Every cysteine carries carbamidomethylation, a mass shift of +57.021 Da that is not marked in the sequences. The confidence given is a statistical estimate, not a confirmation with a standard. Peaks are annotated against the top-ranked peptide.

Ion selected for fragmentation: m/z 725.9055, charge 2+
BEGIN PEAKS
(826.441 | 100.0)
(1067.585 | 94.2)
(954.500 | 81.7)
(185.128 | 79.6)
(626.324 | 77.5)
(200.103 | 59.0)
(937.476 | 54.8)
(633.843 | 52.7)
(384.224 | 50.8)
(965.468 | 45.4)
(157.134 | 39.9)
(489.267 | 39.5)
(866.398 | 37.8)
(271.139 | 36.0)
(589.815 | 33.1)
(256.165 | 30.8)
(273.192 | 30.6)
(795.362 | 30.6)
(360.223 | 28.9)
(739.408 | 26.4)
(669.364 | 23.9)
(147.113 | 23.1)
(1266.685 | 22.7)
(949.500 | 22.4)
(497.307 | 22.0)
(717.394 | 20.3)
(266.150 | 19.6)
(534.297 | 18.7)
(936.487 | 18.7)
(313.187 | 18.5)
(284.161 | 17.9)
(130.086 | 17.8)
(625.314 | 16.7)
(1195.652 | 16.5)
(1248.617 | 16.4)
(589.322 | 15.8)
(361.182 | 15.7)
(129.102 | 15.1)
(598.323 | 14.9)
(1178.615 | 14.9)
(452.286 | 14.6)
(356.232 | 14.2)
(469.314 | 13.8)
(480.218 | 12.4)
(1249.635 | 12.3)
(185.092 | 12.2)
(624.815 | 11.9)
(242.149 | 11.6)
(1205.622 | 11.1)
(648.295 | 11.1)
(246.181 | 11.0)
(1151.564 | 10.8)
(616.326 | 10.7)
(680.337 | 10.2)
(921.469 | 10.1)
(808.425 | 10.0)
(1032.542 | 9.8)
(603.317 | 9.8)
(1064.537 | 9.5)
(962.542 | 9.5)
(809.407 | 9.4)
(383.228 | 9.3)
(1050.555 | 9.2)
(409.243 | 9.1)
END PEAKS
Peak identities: 147.113 -> y(1); 246.181 -> y(2); 360.223 -> y(3); 489.267 -> y(4); 626.324 -> y(5); 739.408 -> y(6); 826.441 -> y(7); 954.500 -> y(8); 1067.585 -> y(9); 534.297 -> y(9)^2; 1195.652 -> y(10); 598.323 -> y(10)^2; 1266.685 -> y(11); 633.843 -> y(11)^2; 669.364 -> y(12)^2; 185.128 -> b(2); 256.165 -> b(3); 384.224 -> b(4); 497.307 -> b(5); 962.542 -> b(9); 1205.622 -> b(11); 603.317 -> b(11)^2; 129.102 -> y(1)-H2O; 130.086 -> y(1)-NH3; 808.425 -> y(7)-H2O; 809.407 -> y(7)-NH3; 936.487 -> y(8)-H2O; 937.476 -> y(8)-NH3; 1050.555 -> y(9)-NH3; 1178.615 -> y(10)-NH3; 589.322 -> y(10)-H2O^2; 589.815 -> y(10)-NH3^2; 157.134 -> a(2); 469.314 -> a(5); 717.394 -> precursor-NH3^2; 200.103 -> int AQ; 242.149 -> int QL; 271.139 -> int AAQ; 313.187 -> int AQL; 480.218 -> int HENV
Call: LAAQLQSIHENVK 99%
Mods: none; Elemental formula: C63H107N19O20; Calculated mass: 1449.7940 Da; Mass error: +1.7 ppm; Bonds covered: 12 of 12; Taxon: Homo sapiens; Observed mass: 1449.796 Da

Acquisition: The biological source of the sample is Homo sapiens. Fragmentation was carried out by HCD.